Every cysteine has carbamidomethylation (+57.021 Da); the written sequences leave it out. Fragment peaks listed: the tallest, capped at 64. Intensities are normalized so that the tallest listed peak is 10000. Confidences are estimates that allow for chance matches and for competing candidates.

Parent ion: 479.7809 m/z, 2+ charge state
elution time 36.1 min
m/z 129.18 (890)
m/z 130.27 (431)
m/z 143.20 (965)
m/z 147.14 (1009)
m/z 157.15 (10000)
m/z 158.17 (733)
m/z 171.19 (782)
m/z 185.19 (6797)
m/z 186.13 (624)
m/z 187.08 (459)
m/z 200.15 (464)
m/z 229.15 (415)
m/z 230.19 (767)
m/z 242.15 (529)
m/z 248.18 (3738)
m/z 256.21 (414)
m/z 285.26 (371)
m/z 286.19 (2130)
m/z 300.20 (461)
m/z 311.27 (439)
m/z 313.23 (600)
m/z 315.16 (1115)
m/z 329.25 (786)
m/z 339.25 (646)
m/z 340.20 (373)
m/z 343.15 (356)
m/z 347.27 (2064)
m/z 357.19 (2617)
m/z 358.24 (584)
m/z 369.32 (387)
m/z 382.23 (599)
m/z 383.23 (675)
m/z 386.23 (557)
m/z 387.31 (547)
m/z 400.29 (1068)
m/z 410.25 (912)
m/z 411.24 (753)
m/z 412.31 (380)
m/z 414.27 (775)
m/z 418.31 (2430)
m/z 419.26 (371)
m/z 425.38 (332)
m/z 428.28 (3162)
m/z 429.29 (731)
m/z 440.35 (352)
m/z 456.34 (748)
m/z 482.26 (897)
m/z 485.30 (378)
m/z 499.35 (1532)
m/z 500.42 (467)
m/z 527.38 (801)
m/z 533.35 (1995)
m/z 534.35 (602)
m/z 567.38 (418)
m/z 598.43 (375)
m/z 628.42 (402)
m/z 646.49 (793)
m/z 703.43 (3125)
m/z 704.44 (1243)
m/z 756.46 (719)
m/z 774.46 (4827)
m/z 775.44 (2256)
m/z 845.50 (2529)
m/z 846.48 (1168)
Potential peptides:
1. LAAGLDAVTK (confident, 99%)
Elemental formula: C42H75N11O14 | Calculated monoisotopic mass: 957.5495 Da | Bond coverage: 9 of 9 | Precursor neutral mass: 957.547 Da
Explained peaks:
- 147.14: y1
- 248.18: y2
- 347.27: y3
- 418.31: y4
- 533.35: y5
- 646.49: y6
- 703.43: y7
- 774.46: y8
- 845.50: y9
- 185.19: b2
- 256.21: b3
- 313.23: b4
- 129.18: y1-H2O
- 230.19: y2-H2O
- 329.25: y3-H2O
- 400.29: y4-H2O
- 628.42: y6-H2O
- 756.46: y8-H2O
- 157.15: a2
- 285.26: a4
- 419.26: y4 13C
- 534.35: y5 13C
- 704.44: y7 13C
- 775.44: y8 13C
- 846.48: y9 13C

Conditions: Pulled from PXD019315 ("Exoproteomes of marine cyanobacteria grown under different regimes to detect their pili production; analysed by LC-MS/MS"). Sample origin: Synechococcus sp. The study asks whether a type IV pilus helps marine picocyanobacteria stay suspended in the water column. Exoproteomes and cellular proteomes of wild-type Synechococcus sp. WH7803 were compared with a pili deletion mutant grown in ASW medium under optimal conditions. Culture supernatants filtered (0.22 µm) and TCA-precipitated; cell pellets in LDS buffer; short SDS-PAGE, in-gel trypsin digestion; nanoLC (Ultimate 3000) Orbitrap Fusion MS/MS; MaxQuant LFQ. Recorded for this sample: strain: WH7803; genotype: wild type; medium: ASW medium. The peptides result from digestion with trypsin. Fragmentation by HCD; spectra measured on Orbitrap Fusion. The fragment scans are low resolution (about ±0.5 m/z).